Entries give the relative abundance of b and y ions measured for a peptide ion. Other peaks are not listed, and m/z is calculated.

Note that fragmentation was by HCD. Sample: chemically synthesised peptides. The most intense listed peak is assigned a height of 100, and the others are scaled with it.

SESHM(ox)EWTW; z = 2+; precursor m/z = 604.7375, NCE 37
205.097 100 y(1)
217.082 11 b(2)
306.145 42 y(2)
441.173 42 b(4)
452.169 3 b(7)++
588.208 36 b(5)
717.251 47 b(6)
903.330 7 b(7)

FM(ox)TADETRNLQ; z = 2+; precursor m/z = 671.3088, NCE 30
147.076 33 y(1)
260.160 5 y(2)
295.111 54 b(2)
396.159 15 b(3)
467.196 3 b(4)
484.711 1 b(8)++
530.305 7 y(4)
541.732 8 b(9)++
582.223 2 b(5)
597.775 3 y(10)++
598.274 4 b(10)++
631.352 20 y(5)
760.395 22 y(6)
875.422 42 y(7)
946.459 37 y(8)
1047.506 100 y(9)
1082.457 5 b(9)
1194.542 3 y(10)
1195.541 8 b(10)

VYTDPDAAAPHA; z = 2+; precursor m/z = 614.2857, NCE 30
227.114 11 y(2)
263.139 80 b(2)
324.167 90 y(3)
364.187 10 b(3)
375.182 40 y(8)++
395.204 17 y(4)
432.696 9 y(9)++
466.241 11 y(5)
479.214 7 b(4)
537.278 17 y(6)
652.305 5 y(7)
749.358 100 y(8)
864.385 27 y(9)
965.432 63 y(10)
1128.496 7 y(11)

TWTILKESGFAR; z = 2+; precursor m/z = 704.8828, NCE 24
175.119 15 y(1)
246.156 4 y(2)
288.134 49 b(2)
389.182 43 b(3)
393.224 3 y(3)
397.711 2 y(7)++
450.246 11 y(4)
454.253 4 y(8)++
502.266 26 b(4)
510.795 13 y(9)++
537.278 28 y(5)
561.319 100 y(10)++
615.350 18 b(5)
654.359 18 y(11)++
666.321 69 y(6)
743.445 2 b(6)
794.416 88 y(7)
872.488 13 b(7)
907.500 76 y(8)
959.520 4 b(8)
1016.541 1 b(9)
1020.584 33 y(9)
1121.631 53 y(10)
1234.647 4 b(11)

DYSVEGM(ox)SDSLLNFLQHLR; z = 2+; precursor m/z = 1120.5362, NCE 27
175.119 48 y(1)
288.203 39 y(2)
366.130 26 b(3)
425.262 80 y(3)
553.320 65 y(4)
666.405 41 y(5)
813.473 44 y(6)
823.920 59 y(14)++
888.441 68 y(15)++
927.516 100 y(7)
937.975 34 y(16)++
981.491 62 y(17)++
1040.600 54 y(8)
1063.023 58 y(18)++
1240.716 62 y(10)
1355.743 25 y(11)
1442.775 44 y(12)
1574.668 18 b(14)
1646.832 45 y(14)
1775.875 24 y(15)

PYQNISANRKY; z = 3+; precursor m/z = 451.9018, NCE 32
182.081 41 y(1)
261.123 26 b(2)
290.664 3 y(4)++
310.176 8 y(2)
326.182 8 y(5)++
369.698 39 y(6)++
389.182 38 b(3)
466.277 9 y(3)
483.262 10 y(8)++
503.225 80 b(4)
522.765 1 b(9)++
547.291 24 y(9)++
580.320 25 y(4)
616.309 8 b(5)
628.823 39 y(10)++
651.357 55 y(5)
703.341 4 b(6)
738.389 100 y(6)
851.473 10 y(7)
965.516 19 y(8)
1093.575 1 y(9)

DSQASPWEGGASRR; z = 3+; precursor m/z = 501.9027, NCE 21
203.066 9 b(2)
331.125 6 b(3)
402.162 8 b(4)
489.194 3 b(5)
508.257 36 y(9)++
551.773 62 y(10)++
587.292 100 y(11)++
651.321 35 y(12)++

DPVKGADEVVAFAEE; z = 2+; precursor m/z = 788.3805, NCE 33
148.060 33 y(1)
213.087 11 b(2)
277.103 27 y(2)
312.155 12 b(3)
348.140 27 y(3)
406.693 10 b(8)++
440.250 6 b(4)
456.227 44 b(9)++
495.209 11 y(4)
497.272 5 b(5)
505.761 58 b(10)++
541.280 27 b(11)++
566.246 4 y(5)
568.309 12 b(6)
614.814 3 b(12)++
665.314 3 y(6)
683.336 8 b(7)
812.378 33 b(8)
893.425 8 y(8)
911.447 100 b(9)
1010.515 30 b(10)
1081.552 61 b(11)
1228.621 9 b(12)
1299.658 5 b(13)

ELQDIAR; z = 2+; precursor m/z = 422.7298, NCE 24
175.119 18 y(1)
243.134 10 b(2)
246.156 70 y(2)
301.666 18 y(5)++
358.208 6 y(6)++
359.240 33 y(3)
371.193 1 b(3)
474.267 100 y(4)
602.326 79 y(5)
715.410 2 y(6)

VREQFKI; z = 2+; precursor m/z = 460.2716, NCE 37
132.102 35 y(1)
256.177 17 b(2)
257.143 8 b(4)++
260.197 15 y(2)
385.219 29 b(3)
513.278 100 b(4)
660.346 54 b(5)
788.441 26 b(6)